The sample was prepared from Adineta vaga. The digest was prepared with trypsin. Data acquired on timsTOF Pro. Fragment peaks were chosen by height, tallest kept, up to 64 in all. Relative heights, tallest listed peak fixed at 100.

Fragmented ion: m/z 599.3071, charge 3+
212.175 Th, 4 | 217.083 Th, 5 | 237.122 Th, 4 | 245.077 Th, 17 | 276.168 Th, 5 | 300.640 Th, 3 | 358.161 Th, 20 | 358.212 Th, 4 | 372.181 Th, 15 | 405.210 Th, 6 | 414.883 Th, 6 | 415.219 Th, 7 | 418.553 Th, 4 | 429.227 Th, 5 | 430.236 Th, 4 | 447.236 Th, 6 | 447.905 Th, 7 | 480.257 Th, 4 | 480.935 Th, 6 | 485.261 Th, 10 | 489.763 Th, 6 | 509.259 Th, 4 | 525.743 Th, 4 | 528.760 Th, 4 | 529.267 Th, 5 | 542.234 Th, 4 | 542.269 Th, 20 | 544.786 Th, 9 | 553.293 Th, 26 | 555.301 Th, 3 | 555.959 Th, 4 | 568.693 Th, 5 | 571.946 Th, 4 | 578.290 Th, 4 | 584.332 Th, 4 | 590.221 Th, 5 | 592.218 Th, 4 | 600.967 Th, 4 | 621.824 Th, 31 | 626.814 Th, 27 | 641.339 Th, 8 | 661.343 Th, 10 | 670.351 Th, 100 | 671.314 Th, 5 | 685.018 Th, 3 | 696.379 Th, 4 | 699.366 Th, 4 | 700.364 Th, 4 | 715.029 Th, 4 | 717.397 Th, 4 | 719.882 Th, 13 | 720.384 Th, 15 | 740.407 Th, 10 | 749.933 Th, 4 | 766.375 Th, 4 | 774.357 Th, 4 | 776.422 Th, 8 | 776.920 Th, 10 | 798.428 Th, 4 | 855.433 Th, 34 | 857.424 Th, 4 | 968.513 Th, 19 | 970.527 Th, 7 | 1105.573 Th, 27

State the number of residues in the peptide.
Length: 15 residues.

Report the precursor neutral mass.
The m/z less the proton mass (1.00728), all multiplied by 3, is 1794.899 Da.

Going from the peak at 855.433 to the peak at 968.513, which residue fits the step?
The spacing comes out at 113.080. That corresponds to leucine or isoleucine (L/I), residue mass 113.084.

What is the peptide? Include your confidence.
DELVPHHIDVVHETR
How sure: very strong

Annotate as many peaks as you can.
217.083 a2, 245.077 b2, 276.168 y2, 358.161 b3, 372.181 int(PHH), 405.210 y3, 480.257 y12^3+, 485.261 int(PHHI), 528.760 b9^2+, 542.269 y4, 553.293 y9^2+, 578.290 b10^2+, 621.824 y10^2+, 641.339 y5, 661.343 y11-H2O^2+, 670.351 y11^2+, 719.882 y12^2+, 720.384 y12^2+ isotope, 740.407 y6, 776.422 y13^2+, 776.920 y13^2+ isotope, 855.433 y7, 968.513 y8, 1105.573 y9